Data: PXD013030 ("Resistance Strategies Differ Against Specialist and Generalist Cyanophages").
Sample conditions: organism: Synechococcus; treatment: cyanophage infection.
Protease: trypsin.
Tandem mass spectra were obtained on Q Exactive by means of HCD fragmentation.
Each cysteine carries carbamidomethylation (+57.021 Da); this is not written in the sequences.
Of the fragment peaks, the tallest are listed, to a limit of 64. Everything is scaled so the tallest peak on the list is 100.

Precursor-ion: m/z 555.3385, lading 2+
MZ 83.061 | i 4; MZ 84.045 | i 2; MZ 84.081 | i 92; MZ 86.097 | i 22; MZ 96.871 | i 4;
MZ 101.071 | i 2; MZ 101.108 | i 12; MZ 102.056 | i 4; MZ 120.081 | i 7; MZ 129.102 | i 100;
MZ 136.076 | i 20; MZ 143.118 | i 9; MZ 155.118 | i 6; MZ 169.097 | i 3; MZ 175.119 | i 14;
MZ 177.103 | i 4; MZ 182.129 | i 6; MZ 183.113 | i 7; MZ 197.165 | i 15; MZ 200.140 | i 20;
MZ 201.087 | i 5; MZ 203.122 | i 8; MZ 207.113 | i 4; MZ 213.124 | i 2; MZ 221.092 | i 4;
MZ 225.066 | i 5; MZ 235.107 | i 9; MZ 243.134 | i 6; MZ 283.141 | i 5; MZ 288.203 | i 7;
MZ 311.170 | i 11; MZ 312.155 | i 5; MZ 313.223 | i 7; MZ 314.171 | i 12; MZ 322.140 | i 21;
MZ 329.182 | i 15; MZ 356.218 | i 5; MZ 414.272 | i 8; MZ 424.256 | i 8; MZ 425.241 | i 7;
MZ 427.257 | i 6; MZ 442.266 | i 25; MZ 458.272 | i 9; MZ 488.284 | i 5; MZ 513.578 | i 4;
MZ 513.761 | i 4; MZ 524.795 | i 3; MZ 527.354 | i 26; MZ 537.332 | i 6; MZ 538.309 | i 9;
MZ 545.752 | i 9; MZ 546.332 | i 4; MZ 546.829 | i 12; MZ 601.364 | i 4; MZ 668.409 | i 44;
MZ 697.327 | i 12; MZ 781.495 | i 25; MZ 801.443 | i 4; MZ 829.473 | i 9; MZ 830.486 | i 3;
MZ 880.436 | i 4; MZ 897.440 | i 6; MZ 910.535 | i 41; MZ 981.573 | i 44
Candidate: KAELLPPVSR (99%)
Mods: none | Monoisotopic mass: 1108.6604 Da | Precursor mass error: +1.8 ppm | Matched intensity: 57% | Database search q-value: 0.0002
Ions assigned: imm E-H2O 84.05; imm K-NH3 84.08; imm L/I 86.10; a1 101.11; imm E 102.06; y1 175.12; b2-H2O 182.13; b2-NH3 183.11; b2 200.14; internal-AE 201.09; internal-EL 243.13; b3-H2O 311.17; b3-NH3 312.16; internal-AEL 314.17; b3 329.18; internal-ELL 356.22; a4 414.27; b4-H2O 424.26; b4-NH3 425.24; internal-AELL 427.26; b4 442.27; y4 458.27; precursor-H2O++ 546.33; precursor-NH3++ 546.83; y6 668.41; y7 781.50; y8 910.54; y9 981.57